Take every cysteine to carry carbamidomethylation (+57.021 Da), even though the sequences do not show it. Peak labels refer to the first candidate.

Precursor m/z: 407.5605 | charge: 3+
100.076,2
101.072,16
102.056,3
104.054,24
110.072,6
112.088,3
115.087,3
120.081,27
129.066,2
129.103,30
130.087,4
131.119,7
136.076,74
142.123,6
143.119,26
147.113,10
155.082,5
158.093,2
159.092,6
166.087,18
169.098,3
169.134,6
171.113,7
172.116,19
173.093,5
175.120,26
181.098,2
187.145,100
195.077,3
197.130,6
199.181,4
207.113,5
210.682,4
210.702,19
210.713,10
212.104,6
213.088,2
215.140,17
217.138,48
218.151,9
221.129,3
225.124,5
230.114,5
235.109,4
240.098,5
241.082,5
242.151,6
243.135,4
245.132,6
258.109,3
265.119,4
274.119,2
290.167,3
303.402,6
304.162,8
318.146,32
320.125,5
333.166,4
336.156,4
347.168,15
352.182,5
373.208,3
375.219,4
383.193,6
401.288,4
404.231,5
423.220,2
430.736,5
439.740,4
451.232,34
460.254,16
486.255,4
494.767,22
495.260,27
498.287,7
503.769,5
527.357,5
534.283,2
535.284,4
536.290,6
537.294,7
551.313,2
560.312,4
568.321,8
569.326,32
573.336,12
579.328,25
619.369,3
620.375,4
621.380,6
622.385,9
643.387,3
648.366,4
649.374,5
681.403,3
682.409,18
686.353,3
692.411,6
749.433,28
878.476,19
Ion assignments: y1 +R (175.120) | y2 +E (304.162) | y3 +F (451.232) | y4 +K (579.328) | y4(2+) (290.167) | y5 +L (692.411) | y6 +G (749.433) | y6(2+) (375.219) | y7 +E (878.476) | y7(2+) (439.740) | y8(2+) +Q (503.769) | y9(2+) +L (560.312) | b2 +TL (215.140) | y1-NH3 (158.093) | y7-H2O(2+) (430.736) | y8-H2O(2+) (494.767) | y8-NH3(2+) (495.260) | y9-H2O(2+) (551.313) | b2-H2O (197.130) | a2 (187.145) | Q immonium (101.072) | E immonium (102.056) | R-NH3 immonium (112.088) | F immonium (120.081)
Candidate: TLQEGLKFER - 0.99
Modifications: none
Monoisotopic mass: 1219.6561 Da
Intensity explained: 37%
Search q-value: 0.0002
Organism: Drosophila melanogaster
Neutral mass: 1219.660 Da

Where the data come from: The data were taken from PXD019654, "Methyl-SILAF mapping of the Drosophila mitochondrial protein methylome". The origin of the sample is Drosophila melanogaster. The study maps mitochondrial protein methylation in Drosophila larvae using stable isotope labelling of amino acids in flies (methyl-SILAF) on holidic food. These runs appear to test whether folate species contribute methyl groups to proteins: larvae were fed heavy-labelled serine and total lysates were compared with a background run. Protease: trypsin. The experiment used HCD for fragmentation.